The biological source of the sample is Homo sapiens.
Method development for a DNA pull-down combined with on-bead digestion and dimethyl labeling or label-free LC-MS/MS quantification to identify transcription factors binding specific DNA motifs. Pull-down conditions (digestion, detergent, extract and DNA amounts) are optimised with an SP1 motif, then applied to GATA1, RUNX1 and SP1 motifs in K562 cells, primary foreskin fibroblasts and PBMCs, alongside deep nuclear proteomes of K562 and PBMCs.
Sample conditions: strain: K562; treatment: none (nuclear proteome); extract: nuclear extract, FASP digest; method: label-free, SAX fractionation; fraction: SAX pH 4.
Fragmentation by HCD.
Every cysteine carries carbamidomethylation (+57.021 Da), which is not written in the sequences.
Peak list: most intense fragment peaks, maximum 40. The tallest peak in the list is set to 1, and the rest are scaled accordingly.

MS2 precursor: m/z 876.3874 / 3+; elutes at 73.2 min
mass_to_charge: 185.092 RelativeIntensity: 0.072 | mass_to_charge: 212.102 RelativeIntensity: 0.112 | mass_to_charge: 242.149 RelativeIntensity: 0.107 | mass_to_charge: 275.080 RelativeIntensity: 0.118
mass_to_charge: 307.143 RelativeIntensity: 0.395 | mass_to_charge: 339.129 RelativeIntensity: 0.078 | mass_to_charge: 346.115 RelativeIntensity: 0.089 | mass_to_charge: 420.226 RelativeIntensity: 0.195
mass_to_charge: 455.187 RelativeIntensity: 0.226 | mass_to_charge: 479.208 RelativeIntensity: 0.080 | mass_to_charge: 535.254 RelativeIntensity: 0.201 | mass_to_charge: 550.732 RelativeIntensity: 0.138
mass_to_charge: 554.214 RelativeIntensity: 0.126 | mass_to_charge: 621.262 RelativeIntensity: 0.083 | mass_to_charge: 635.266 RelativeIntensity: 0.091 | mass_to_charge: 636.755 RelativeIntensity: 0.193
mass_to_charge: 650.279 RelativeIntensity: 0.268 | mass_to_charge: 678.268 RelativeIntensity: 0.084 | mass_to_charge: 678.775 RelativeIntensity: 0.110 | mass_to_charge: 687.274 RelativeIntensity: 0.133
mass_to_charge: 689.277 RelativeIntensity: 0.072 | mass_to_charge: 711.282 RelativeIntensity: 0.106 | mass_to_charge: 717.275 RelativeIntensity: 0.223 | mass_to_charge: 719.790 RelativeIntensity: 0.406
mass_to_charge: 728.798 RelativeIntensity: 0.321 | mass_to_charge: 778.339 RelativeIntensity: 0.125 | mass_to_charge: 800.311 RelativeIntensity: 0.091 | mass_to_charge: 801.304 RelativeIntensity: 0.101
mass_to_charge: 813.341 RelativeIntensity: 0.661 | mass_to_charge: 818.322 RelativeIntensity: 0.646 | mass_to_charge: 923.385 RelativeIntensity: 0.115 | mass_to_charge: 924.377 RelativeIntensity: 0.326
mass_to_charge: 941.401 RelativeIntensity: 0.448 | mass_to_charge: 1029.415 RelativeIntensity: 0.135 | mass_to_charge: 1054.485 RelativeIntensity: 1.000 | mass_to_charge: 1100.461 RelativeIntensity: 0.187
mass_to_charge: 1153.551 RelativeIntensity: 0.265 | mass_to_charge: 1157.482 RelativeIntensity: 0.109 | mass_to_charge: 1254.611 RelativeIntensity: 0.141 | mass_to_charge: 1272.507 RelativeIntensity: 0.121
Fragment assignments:
y2 +CK	307.14
y3 +I	420.23
y4 +D	535.25
y5 +D	650.28
y6 +Y	813.34
y7 +Q	941.40
y8 +L	1054.49
y9 +V	1153.55
y10 +T	1254.61
b2 +NC	275.08
b3 +A	346.12
b5 +AH	554.21
b6 +Y	717.28
b7 +T	818.32
b9 +PN	1029.42
b10 +A	1100.46
b10++	550.73
b11 +G	1157.48
b12 +D	1272.51
b12++	636.76
b13++ +T	687.27
y7-H2O	923.39
y7-NH3	924.38
b7-H2O	800.31
b7-NH3	801.30
b13-H2O++	678.27
b14-H2O++	728.80
a6	689.28
internal-PN	212.10
internal-LQ	242.15
internal-PNAGD	455.19
b13-H2O++ 13C	678.78
Match: NCAAHYTPNAGDTTVLQYDDICK - high, 99%
Mods: only the fixed ones
Elemental formula: C110H167N31O40S2
Share of listed intensity explained: 88%
Bond coverage: 18 of 22
Species: Homo sapiens